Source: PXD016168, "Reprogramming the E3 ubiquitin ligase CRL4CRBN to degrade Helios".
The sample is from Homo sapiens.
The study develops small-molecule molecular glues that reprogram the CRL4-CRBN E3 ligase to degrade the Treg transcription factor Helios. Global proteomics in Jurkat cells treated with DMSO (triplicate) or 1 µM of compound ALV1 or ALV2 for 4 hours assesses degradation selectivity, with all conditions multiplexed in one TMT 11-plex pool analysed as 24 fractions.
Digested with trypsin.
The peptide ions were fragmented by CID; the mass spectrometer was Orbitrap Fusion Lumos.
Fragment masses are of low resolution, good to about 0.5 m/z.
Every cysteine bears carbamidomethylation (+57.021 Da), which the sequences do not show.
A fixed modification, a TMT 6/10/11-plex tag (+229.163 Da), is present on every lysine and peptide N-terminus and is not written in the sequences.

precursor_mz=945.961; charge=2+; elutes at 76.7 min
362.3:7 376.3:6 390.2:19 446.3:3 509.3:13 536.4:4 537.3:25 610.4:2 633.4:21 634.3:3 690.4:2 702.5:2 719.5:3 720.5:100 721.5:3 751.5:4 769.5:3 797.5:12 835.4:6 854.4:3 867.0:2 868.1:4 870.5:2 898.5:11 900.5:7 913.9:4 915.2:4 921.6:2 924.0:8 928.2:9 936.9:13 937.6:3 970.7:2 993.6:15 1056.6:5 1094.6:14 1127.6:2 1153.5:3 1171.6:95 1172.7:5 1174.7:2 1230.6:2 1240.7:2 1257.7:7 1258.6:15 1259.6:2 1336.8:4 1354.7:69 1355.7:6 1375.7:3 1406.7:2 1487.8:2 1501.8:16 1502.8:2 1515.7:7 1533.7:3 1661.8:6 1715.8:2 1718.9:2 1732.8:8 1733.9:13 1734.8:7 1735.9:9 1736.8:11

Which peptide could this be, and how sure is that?
1. CFPYTGTDSPCK [0.99]

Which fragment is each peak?
- y1+, 376.3
- y2+, 536.4
- y3+, 633.4
- y4+, 720.5
- y5+, 835.4
- y7+, 993.6
- y8+, 1094.6
- y9+, 1257.7
- y10+, 1354.7
- y11+, 1501.8
- y11++, 751.5
- b1+, 390.2
- b2+, 537.3
- b4+, 797.5
- b5+, 898.5
- b7+, 1056.6
- b8+, 1171.6
- b9+, 1258.6
- b10+, 1355.7
- b11+, 1515.7
- y4-H2O+, 702.5
- y10-H2O+, 1336.8
- b8-H2O+, 1153.5
- a1+, 362.3
- a2+, 509.3
- a4+, 769.5
- p-H2O++, 936.9
- y4+ isotope, 721.5
- b8+ isotope, 1172.7
- b9+ isotope, 1259.6
- y11+ isotope, 1502.8